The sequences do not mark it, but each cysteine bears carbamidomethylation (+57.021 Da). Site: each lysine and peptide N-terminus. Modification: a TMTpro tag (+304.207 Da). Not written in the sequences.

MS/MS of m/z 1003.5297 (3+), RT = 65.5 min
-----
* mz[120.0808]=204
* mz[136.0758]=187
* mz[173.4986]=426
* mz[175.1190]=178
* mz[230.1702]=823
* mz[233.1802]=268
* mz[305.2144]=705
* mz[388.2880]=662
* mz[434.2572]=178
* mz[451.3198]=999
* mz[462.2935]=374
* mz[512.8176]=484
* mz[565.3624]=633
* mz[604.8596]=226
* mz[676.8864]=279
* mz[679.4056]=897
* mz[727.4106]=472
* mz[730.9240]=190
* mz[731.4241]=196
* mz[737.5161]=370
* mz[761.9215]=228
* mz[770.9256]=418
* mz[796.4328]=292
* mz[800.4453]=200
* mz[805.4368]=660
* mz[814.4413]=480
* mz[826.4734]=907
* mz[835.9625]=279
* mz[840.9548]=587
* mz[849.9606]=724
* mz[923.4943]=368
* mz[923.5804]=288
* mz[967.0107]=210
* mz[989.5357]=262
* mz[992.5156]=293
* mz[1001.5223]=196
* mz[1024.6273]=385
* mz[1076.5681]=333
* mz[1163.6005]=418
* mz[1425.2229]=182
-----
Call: KGETPSSGTSSAFSSYFNNK
Confidence: 0.99
Chemical formula: C114[13C]21H209N27[15N]6O43 | Error: -1.2 ppm | Precursor neutral mass: 3007.567 Da
Peak identities:
-----
* mz[120.0808]=204 "imm(F)"
* mz[136.0758]=187 "imm(Y)"
* mz[173.4986]=426 "?"
* mz[175.1190]=178 "?"
* mz[230.1702]=823 "?"
* mz[233.1802]=268 "?"
* mz[305.2144]=705 "intact tag"
* mz[388.2880]=662 "?"
* mz[434.2572]=178 "?"
* mz[451.3198]=999 "y1"
* mz[462.2935]=374 "b3(2+)"
* mz[512.8176]=484 "b4(2+)"
* mz[565.3624]=633 "y2"
* mz[604.8596]=226 "b6(2+)"
* mz[676.8864]=279 "b8(2+)"
* mz[679.4056]=897 "y3"
* mz[727.4106]=472 "b9(2+)"
* mz[730.9240]=190 "?"
* mz[731.4241]=196 "?"
* mz[737.5161]=370 "b1"
* mz[761.9215]=228 "b10-18(2+)"
* mz[770.9256]=418 "b10(2+)"
* mz[796.4328]=292 "?"
* mz[800.4453]=200 "?"
* mz[805.4368]=660 "b11-18(2+)"
* mz[814.4413]=480 "b11(2+)"
* mz[826.4734]=907 "y4"
* mz[835.9625]=279 "?"
* mz[840.9548]=587 "b12-18(2+)"
* mz[849.9606]=724 "b12(2+)"
* mz[923.4943]=368 "b13(2+)"
* mz[923.5804]=288 "b3"
* mz[967.0107]=210 "b14(2+)"
* mz[989.5357]=262 "y5"
* mz[992.5156]=293 "?"
* mz[1001.5223]=196 "b15-18(2+)"
* mz[1024.6273]=385 "b4"
* mz[1076.5681]=333 "y6"
* mz[1163.6005]=418 "y7"
* mz[1425.2229]=182 "?"
-----

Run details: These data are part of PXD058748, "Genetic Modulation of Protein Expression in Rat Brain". Species sampled: Rattus norvegicus. Experimental condition: material: whole brain. Proteins were digested with trypsin. MS/MS on Orbitrap Fusion, fragmentation by HCD.